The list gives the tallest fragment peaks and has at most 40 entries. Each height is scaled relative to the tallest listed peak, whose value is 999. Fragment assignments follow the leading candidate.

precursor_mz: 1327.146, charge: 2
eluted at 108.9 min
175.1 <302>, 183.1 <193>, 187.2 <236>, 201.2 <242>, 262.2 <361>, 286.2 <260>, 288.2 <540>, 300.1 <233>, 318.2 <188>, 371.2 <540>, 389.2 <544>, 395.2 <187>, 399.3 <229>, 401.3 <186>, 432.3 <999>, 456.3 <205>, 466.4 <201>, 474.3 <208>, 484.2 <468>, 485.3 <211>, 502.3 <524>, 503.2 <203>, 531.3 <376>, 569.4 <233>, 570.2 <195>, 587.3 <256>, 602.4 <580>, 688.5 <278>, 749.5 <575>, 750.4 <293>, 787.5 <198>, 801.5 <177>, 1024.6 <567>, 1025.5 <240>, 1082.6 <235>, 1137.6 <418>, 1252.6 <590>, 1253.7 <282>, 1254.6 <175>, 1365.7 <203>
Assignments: 175.1 y1 +R, 262.2 y2 +S, 432.3 y4 +GL, 531.3 y5 +V, 602.4 y6 +A, 749.5 y7 +F, 1024.6 y9 +C[Carbamidomethyl]D, 1137.6 y10 +I, 1252.6 y11 +D, 1365.7 y12 +I, 502.3 b5, 801.5 b8 +LGE, 484.2 b5-H2O, 187.2 a2, 474.3 a5, 587.3 a6, 503.2 b5 iso1, 750.4 y7 iso1, 1025.5 y9 iso1, 1253.7 y11 iso1
ID: ITSEALGEVQEMIDIC[Carbamidomethyl]DFAVGLSR, firm
Molecular formula: C113H185N29O40S2
Explained intensity: 60%
Backbone bonds with an ion: 12 of 23
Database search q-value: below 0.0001
Source protein: aldehyde dehydrogenase (NAD(+)) (pcd, I7G4T8)
Organism: Mycolicibacterium smegmatis
Precursor neutral mass: 2652.277 Da
Stretches of unproven order: I1-A5, L6-E8, V9-M12, C16-D17, G21-L22

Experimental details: The biological source of the sample is Mycolicibacterium smegmatis. Sample conditions: material: whole cells; medium: Middlebrook 7H9; time: mid-exponential phase (OD600 0.8); genotype: wild type. Digestion of the proteins employed trypsin. The instrument in this experiment was Orbitrap Fusion. Fragment tolerance: 0.5 m/z.